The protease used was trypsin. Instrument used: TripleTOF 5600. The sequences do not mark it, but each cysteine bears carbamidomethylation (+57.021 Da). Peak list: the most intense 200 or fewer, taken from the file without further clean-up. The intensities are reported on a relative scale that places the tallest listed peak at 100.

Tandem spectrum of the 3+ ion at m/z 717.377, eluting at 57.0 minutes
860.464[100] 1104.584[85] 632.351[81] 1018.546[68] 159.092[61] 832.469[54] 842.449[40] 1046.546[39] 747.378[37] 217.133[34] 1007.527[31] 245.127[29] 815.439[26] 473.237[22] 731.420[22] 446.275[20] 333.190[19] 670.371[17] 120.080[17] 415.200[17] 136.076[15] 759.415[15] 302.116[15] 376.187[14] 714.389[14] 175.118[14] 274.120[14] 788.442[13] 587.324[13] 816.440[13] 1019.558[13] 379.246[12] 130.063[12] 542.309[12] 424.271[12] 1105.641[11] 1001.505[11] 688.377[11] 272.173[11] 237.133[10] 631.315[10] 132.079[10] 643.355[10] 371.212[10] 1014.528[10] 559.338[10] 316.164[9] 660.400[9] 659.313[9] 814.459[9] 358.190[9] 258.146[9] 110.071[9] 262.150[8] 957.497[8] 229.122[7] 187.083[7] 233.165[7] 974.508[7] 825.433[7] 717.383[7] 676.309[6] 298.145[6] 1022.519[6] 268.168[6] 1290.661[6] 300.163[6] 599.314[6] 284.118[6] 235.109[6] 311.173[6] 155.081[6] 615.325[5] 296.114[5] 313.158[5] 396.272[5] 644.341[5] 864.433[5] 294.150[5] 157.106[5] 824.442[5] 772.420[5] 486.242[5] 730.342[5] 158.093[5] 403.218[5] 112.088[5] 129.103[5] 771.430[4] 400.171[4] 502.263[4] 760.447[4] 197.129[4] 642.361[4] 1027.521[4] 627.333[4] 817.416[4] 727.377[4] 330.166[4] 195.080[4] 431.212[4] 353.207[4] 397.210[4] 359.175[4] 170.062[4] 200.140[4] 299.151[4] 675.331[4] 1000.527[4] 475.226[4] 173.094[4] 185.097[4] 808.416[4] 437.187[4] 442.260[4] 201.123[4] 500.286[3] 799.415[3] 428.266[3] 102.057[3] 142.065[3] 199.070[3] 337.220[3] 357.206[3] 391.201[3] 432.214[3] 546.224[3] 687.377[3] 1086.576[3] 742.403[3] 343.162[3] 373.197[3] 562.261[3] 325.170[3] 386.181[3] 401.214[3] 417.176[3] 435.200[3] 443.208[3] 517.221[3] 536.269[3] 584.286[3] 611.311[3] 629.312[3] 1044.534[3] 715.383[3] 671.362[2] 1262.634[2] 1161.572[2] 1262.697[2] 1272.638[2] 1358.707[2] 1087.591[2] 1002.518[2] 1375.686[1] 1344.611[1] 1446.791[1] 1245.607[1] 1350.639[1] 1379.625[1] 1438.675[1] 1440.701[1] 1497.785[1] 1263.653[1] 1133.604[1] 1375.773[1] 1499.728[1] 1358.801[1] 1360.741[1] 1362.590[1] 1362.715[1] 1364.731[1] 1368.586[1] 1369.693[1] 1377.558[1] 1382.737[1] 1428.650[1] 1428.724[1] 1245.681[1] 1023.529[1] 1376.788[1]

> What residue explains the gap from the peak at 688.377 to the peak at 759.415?
Gap: 71.038 | Match: alanine (A) | Residue mass: 71.037

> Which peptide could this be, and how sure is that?
RPGIYTATWPFLDWIASR, near certain

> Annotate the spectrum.
R-NH3 immonium 112.088
F immonium 120.080
Y immonium 136.076
int(PG) 155.081
y1-NH3 158.093
W immonium 159.092
int(TA) 173.094
y1 175.118
b2-NH3 237.133
y2-NH3 245.127
y2 262.150
int(PGI) 268.168
int(DW-CO) 274.120
int(DW) 302.116
y3-NH3 316.164
y3 333.190
b7-H2O++ 371.212
int(FLD) 376.187
a4 396.272
int(LDW) 415.200
b4 424.271
y4-H2O 428.266
y4 446.275
int(PFLD) 473.237
a5 559.338
b5 587.324
y5-NH3 615.325
y5 632.351
b6-H2O 670.371
b6-NH3 671.362
b6 688.377
y6-NH3 730.342
a7 731.420
y6 747.378
b7 759.415
a8 832.469
b8-H2O 842.449
b8 860.464
y8 1007.527
a9 1018.546
a9 isotope 1019.558
b9 1046.546
y9-H2O 1086.576
y9 1104.584
b11-H2O 1272.638
b11 1290.661

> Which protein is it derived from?
Acrosin (ACR, P48038), residues 269 to 286.